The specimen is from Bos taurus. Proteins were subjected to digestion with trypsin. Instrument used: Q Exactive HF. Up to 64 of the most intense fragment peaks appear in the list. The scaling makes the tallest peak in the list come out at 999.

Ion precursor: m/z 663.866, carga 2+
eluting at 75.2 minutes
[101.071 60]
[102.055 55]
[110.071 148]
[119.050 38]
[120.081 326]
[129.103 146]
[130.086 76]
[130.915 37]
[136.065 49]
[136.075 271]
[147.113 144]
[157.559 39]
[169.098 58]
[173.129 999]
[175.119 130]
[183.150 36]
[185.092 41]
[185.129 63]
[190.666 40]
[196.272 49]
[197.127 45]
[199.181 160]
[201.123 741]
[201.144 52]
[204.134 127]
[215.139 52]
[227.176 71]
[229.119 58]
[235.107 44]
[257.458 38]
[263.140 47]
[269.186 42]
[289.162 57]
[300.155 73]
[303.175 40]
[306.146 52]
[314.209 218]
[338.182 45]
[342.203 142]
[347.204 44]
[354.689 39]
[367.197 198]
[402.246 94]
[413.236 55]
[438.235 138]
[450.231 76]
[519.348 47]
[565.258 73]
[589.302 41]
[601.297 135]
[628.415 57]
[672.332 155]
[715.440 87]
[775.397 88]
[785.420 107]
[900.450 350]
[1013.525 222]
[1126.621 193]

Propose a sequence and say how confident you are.
- SILLDLAYAYGK (firm, 99%)

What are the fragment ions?
173.129 = a2, 201.123 = b2, 900.450 = y8, 136.075 = imm. Y, 1013.525 = y9, 314.209 = b3, 367.197 = y3, 1126.621 = y10, 199.181 = int(IL-CO), 672.332 = y6, 129.103 = y1-H2O, 147.113 = y1, 342.203 = int(LLD), 438.235 = y4, 601.297 = y5, 204.134 = y2, 785.420 = y7, 130.086 = y1-NH3, 300.155 = int(DLA), 227.176 = int(IL), 185.129 = int(LA), 229.119 = int(LD), 413.236 = int(LDLA), 306.146 = int(AYA), 235.107 = int(AY)

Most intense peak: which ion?
The peak at m/z 173.129 is assigned to a2, which represents the first 2 residues (SI), charge 1+, minus CO.

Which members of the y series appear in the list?
y1, y2, y3, y4, y5, y6, y7, y8, y9 and y10.

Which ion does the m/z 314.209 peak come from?
Assignment for m/z 314.209: b3, i.e. the first 3 residues (SIL), charge 1+.

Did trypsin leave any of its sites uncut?
None.